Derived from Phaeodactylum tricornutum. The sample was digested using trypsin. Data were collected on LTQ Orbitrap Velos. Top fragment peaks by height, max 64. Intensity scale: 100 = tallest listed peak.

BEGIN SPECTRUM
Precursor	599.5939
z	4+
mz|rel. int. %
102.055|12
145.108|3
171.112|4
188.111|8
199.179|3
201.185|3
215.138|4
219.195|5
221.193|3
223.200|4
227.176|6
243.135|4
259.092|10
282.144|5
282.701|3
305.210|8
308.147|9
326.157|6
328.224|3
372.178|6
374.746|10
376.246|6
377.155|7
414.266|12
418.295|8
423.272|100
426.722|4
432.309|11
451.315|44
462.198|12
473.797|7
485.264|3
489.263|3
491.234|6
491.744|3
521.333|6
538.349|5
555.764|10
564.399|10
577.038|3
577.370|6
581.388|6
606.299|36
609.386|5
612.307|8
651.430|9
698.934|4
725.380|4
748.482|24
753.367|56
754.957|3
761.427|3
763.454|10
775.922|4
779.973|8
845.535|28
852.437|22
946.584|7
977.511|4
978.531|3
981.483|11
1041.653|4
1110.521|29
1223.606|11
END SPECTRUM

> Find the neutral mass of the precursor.
Neutral mass = 4 × (m/z − 1.00728) = 2394.346 Da.

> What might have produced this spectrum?
(+304.21)-ADDFVEELLLTPPSLK(+304.21) (almost certain)

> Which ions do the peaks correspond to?
451.315  y_1 +K(+304.21)
564.399  y_2 +L
282.701  y_2^2+
651.430  y_3 +S
748.482  y_4 +P
374.746  y_4^2+
845.535  y_5 +P
423.272  y_5^2+
946.584  y_6 +T
473.797  y_6^2+
376.246  b_1 +(+304.21)-A
606.299  b_3 +DD
753.367  b_4 +F
852.437  b_5 +V
981.483  b_6 +E
1110.521  b_7 +E
1223.606  b_8 +L
414.266  y_5-H2O^2+
1041.653  y_7-H2O
521.333  y_7-H2O^2+
698.934  y_10-H2O^2+
763.454  y_11-H2O^2+
199.179  int LL-CO
215.138  int LT
227.176  int LL
243.135  int EL
259.092  int EE
282.144  int PPS
328.224  int LLT
102.055  immonium E
305.210  whole tag

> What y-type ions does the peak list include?
y1, y2, y3, y4, y5 and y6.

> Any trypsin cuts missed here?
Zero.

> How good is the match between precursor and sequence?
The calculated m/z comes out at 599.5950, for an error of -1.8 ppm.

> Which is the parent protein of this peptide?
Uncharacterized protein (PHATR_43911, B5Y4R2), residues 335 to 350.